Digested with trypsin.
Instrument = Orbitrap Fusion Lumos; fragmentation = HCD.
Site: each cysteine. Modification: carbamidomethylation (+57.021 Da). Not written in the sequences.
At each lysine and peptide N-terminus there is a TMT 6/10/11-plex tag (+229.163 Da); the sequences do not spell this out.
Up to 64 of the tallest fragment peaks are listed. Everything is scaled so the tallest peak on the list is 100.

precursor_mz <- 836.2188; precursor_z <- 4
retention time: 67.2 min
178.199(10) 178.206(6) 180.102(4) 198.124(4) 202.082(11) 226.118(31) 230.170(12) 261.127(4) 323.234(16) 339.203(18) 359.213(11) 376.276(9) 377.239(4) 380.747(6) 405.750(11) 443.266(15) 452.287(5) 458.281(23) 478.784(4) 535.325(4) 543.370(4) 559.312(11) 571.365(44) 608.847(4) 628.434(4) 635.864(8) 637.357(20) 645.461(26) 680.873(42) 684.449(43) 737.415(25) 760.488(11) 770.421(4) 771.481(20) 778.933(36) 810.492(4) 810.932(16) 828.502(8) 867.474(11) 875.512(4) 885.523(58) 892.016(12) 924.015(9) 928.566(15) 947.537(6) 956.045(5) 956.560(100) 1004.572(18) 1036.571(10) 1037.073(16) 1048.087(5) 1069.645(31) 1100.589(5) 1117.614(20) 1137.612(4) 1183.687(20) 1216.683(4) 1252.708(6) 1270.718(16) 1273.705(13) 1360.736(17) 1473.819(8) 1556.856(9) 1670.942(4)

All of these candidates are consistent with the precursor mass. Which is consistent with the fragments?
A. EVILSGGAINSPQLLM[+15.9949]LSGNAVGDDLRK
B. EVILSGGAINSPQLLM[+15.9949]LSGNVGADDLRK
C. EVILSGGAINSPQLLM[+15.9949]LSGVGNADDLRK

Answer: C
The number of matched b and y ions is 29 for A, 29 for B and 31 for C.

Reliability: 99%
Fragment annotation: 198.124 (PQ-CO internal), 202.082 (NS internal), 226.118 (PQ internal), 230.170 (whole tag), 261.127 (LM[+15.9949] internal), 323.234 (y3++), 339.203 (PQL internal), 359.213 (b1), 376.276 (y1), 380.747 (y4++), 452.287 (PQLL internal), 458.281 (b2), 543.370 (a3), 559.312 (y8++), 571.365 (b3), 608.847 (y9++), 628.434 (y3-NH3), 637.357 (y10++), 645.461 (y3), 680.873 (y11++), 684.449 (b4), 737.415 (y12++), 760.488 (y4), 771.481 (b5), 778.933 (y13-CH4SO++), 810.492 (b6-H2O), 810.932 (y13++), 828.502 (b6), 867.474 (y14++), 875.512 (y5), 885.523 (b7), 892.016 (y15-CH4SO++), 924.015 (y15++), 928.566 (a8), 956.560 (b8), 1004.572 (y17-CH4SO++), 1036.571 (y17++), 1037.073 (y17++ isotope), 1069.645 (b9), 1100.589 (y8-NH3), 1117.614 (y8), 1183.687 (b10), 1216.683 (y9), 1252.708 (b11-H2O), 1270.718 (b11), 1273.705 (y10), 1360.736 (y11), 1473.819 (y12), 1556.856 (y13-CH4SO)